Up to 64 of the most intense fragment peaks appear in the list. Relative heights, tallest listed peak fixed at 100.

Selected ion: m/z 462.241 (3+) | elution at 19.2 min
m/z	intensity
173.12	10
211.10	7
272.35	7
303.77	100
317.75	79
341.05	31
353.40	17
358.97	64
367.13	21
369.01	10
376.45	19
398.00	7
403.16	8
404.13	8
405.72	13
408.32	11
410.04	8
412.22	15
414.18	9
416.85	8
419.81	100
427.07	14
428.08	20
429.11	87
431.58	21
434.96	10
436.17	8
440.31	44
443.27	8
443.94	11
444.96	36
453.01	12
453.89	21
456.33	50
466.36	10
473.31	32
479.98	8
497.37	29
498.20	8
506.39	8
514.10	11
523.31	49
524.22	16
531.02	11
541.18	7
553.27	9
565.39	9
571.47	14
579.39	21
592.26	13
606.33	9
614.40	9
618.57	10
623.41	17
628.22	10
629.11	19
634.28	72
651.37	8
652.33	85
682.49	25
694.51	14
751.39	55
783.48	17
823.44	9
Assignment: ARPDGHVEGYRK (almost certain, 99%)
PTMs: none
Share of listed intensity explained: 42%
Measured neutral mass: 1383.701 Da
Peak identities: 211.10 [b2-NH3] | 317.75 [b6++] | 367.13 [b7++ or y6-H2O++] | 376.45 [y6++] | 412.22 [a4] | 440.31 [b4] | 444.96 [y7++] | 456.33 [prec-H2O+++] | 466.36 [y3] | 473.31 [y8++] | 506.39 [y4-NH3] | 523.31 [y4] | 524.22 [y4 iso1] | 531.02 [y9++] | 579.39 [y10++] | 634.28 [b6] | 652.33 [y5] | 751.39 [y6]

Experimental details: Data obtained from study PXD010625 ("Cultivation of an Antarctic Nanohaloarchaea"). Recorded for this sample: run type: fraction series; organism: Candidatus Nanohaloarchaeum antarcticus with Halorubrum lacusprofundi (enrichment co-culture); material: cells (whole cell protein extract); extract: SDS-PAGE gel slice, in-gel trypsin digest; fraction: gel slice below 52 kDa. Digestion enzyme: trypsin. Measured on Orbitrap Fusion Lumos. Expect fragment mass errors of up to 0.5 m/z.